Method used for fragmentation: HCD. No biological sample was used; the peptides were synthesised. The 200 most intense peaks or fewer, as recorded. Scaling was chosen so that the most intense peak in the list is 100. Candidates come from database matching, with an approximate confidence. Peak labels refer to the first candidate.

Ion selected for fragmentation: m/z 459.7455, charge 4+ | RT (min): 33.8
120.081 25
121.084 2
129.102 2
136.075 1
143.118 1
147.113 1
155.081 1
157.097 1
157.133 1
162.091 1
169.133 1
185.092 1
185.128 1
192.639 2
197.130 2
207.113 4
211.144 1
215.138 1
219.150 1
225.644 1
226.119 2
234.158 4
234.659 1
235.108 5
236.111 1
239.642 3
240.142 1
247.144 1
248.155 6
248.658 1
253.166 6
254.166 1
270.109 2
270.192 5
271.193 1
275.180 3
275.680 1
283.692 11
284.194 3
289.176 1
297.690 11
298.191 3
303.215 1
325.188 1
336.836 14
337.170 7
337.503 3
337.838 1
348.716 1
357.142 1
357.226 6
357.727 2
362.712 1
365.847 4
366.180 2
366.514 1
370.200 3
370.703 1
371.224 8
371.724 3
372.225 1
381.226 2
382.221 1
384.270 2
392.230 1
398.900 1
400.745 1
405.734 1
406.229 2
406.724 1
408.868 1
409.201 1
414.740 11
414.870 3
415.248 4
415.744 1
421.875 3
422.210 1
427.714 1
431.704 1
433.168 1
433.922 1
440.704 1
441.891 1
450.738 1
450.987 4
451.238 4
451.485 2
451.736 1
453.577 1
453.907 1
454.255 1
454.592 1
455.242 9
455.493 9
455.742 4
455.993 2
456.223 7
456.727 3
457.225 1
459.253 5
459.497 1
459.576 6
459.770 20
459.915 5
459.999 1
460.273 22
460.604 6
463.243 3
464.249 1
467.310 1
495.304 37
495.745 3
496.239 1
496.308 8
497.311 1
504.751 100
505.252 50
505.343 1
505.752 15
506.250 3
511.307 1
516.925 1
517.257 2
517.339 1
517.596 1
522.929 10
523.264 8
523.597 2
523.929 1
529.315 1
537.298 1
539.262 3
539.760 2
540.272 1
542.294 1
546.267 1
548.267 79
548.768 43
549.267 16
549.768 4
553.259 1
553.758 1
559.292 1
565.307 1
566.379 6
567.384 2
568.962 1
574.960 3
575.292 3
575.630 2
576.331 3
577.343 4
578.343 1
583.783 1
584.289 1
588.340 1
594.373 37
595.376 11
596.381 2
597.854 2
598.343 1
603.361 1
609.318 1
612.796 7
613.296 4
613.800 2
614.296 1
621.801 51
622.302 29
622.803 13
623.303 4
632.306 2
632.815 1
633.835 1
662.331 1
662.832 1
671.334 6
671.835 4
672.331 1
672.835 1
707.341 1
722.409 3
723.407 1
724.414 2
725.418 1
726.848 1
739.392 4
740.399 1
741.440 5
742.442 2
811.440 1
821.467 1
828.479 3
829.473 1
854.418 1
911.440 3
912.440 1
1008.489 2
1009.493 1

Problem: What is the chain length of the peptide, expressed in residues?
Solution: Peptide length = 15 residues.

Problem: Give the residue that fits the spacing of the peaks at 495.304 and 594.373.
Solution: Taking the difference yields 99.069, in agreement with valine (V), residue mass 99.068.

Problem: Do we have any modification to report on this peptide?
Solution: Yes, the following: carbamidomethylation on C13.

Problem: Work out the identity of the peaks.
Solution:
y1 +K: 147.11
y2 +R: 303.22
y3 +C[Carbamidomethyl]: 463.24
y4 +I: 576.33
y5 +Y: 739.39
y5++: 370.20
y6 +D: 854.42
y6++: 427.71
y7 +G: 911.44
y7++: 456.22
y8 +P: 1008.49
y8++: 504.75
y8+++: 336.84
y9++ +S: 548.27
y9+++: 365.85
y10++ +F: 621.80
y10+++: 414.87
y11++ +V: 671.33
y13+++ +PQ: 522.93
y14+++ +R: 574.96
b2 +LR: 270.19
b4 +PQ: 495.30
b4++: 248.16
b5 +V: 594.37
b5++: 297.69
b6 +F: 741.44
b6++: 371.22
b7 +S: 828.48
b7++: 414.74
y1-H2O: 129.10
y8-H2O++: 495.75
y8-NH3++: 496.24
y9-H2O++: 539.26
y10-H2O++: 612.80
y11-H2O++: 662.33
y12-NH3++: 726.85
b2-NH3: 253.17
b4-NH3++: 239.64
b5-NH3: 577.34
b5-NH3++: 289.18
b6-NH3: 724.41
b6-NH3++: 362.71
b7-NH3: 811.44
b7-H2O++: 405.73
b7-NH3++: 406.23
a4: 467.31
a5: 566.38
parent-H2O++++: 455.24
parent-NH3++++: 455.49
int. PG: 155.08
int. SP-CO: 157.10
int. SP: 185.09
int. FS-CO: 207.11
int. VF-CO: 219.15
int. PQ: 226.12
int. FS: 235.11
int. VF: 247.14
int. PGD: 270.11
int. PQV: 325.19
int. SPGD: 357.14
int. RPQ: 382.22
int. PQVFS: 559.29
immonium F: 120.08
immonium Y: 136.08
immonium F isotope: 121.08
int. FS isotope: 236.11
b4-NH3++ isotope: 240.14
b4++ isotope: 248.66
b2-NH3 isotope: 254.17
b2 isotope: 271.19
b5++ isotope: 298.19
y8+++ isotope: 337.17
y8+++ 2nd isotope: 337.50
y8+++ 3rd isotope: 337.84
y9+++ isotope: 366.18
y9+++ 2nd isotope: 366.51
y5++ isotope: 370.70
b6++ isotope: 371.72
b6++ 2nd isotope: 372.23
parent-NH3++++ isotope: 455.74
parent-NH3++++ 2nd isotope: 455.99
y7++ isotope: 456.73
y7++ 2nd isotope: 457.23
y3 isotope: 464.25
b4 isotope: 496.31
b4 2nd isotope: 497.31
y8++ isotope: 505.25
y8++ 2nd isotope: 505.75
y8++ 3rd isotope: 506.25
y13+++ isotope: 523.26
y13+++ 2nd isotope: 523.60
y13+++ 3rd isotope: 523.93
y9-H2O++ isotope: 539.76
y9++ isotope: 548.77
y9++ 2nd isotope: 549.27
y9++ 3rd isotope: 549.77
a5 isotope: 567.38
y14+++ isotope: 575.29
y14+++ 2nd isotope: 575.63
b5-NH3 isotope: 578.34
b5 isotope: 595.38
b5 2nd isotope: 596.38
y10-H2O++ isotope: 613.30
y10-H2O++ 2nd isotope: 613.80
y10-H2O++ 3rd isotope: 614.30
y10++ isotope: 622.30
y10++ 2nd isotope: 622.80
y10++ 3rd isotope: 623.30
y11-H2O++ isotope: 662.83
y11++ isotope: 671.84
y11++ 2nd isotope: 672.33
y11++ 3rd isotope: 672.84
b6-NH3 isotope: 725.42
y5 isotope: 740.40
b6 isotope: 742.44
y7 isotope: 912.44
y8 isotope: 1009.49

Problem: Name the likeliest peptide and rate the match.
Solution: LRPQVFSPGDYIC[Carbamidomethyl]RK (0.99)

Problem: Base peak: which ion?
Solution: m/z 504.751 is due to y8++, that is, the last 8 residues (PGDYICRK), charge 2+.